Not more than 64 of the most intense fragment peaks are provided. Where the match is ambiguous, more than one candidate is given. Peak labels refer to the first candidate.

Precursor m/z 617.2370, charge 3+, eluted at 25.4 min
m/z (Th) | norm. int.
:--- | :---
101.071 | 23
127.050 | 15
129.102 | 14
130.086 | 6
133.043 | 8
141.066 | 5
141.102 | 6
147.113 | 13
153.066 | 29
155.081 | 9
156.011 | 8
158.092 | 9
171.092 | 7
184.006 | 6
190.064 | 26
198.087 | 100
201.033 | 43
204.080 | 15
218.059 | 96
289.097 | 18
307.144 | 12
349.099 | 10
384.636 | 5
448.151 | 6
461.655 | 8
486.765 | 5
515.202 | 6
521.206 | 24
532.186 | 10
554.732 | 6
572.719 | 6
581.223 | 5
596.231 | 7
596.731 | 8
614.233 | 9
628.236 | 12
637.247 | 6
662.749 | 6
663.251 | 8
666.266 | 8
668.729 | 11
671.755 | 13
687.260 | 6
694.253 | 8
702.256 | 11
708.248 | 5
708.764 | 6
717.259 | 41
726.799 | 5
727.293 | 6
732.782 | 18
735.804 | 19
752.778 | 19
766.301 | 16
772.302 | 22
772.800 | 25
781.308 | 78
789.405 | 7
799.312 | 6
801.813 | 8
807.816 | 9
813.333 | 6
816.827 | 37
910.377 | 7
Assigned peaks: 147.113 -> y1+, 307.144 -> y2+, 666.266 -> y5+, 813.333 -> y6+, 732.782 -> y13++, 781.308 -> y14++, 521.206 -> y14+++, 816.827 -> y15++, 218.059 -> b2+, 289.097 -> b3+, 129.102 -> y1-H2O+, 130.086 -> y1-NH3+, 772.302 -> y14-H2O++, 772.800 -> y14-NH3++, 807.816 -> y15-H2O++, 190.064 -> a2+, 101.071 -> Imm-Q, 133.043 -> Imm-C(cam)
Shortlist:
1. GC[Carbamidomethyl]APGSEVGSPFC[Carbamidomethyl]AQC[Carbamidomethyl]K plus a calcium ion in place of two protons (+37.947 Da), site not determined, probability 0.90
Neutral mass: 1848.689 Da

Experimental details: The sample originates from Salmo salar. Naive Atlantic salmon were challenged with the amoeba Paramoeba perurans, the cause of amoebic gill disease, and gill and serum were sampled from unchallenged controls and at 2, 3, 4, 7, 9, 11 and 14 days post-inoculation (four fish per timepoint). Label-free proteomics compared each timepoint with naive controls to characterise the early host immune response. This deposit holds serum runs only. Experimental condition: material: blood serum. Digestion was done with trypsin. Setup: Q Exactive, HCD.